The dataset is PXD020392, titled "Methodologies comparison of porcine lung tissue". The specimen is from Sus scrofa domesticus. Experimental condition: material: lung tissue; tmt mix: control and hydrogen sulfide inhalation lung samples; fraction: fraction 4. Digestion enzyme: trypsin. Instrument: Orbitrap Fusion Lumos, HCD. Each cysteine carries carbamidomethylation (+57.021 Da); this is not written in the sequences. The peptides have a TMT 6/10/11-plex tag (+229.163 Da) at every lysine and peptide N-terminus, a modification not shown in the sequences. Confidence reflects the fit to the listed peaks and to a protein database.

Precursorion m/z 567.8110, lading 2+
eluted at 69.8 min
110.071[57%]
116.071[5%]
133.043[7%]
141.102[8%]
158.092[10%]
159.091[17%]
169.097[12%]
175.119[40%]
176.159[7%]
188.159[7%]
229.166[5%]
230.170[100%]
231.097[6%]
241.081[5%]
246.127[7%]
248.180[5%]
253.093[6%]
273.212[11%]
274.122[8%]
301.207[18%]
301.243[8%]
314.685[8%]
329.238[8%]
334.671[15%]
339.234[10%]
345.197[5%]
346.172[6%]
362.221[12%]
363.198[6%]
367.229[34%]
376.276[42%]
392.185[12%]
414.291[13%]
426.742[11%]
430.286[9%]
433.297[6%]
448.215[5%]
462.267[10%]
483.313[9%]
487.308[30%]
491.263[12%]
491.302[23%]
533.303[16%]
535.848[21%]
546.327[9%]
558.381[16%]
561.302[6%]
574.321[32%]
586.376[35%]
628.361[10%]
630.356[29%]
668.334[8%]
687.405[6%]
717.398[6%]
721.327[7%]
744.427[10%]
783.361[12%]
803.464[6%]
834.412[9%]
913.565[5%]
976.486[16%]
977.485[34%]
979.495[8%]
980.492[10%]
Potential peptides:
* ALCIGSER (confidence 0.99)
Chemical formula: C44[13C]4H84N13[15N]O15S
Cleavages seen: 6 of 7
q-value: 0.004
Observed mass: 1133.607 Da
Termini: one end was not made by the enzyme
Residues whose order the peaks leave open: S6-E7
Peaks accounted for: 175.119 (y1), 448.215 (y4), 561.302 (y5), 721.327 (y6), 834.412 (y7), 301.207 (b1), 414.291 (b2), 574.321 (b3), 687.405 (b4), 744.427 (b5), 158.092 (y1-NH3), 273.212 (a1), 546.327 (a3), 133.043 (C(cam) immonium), 230.170 (whole tag)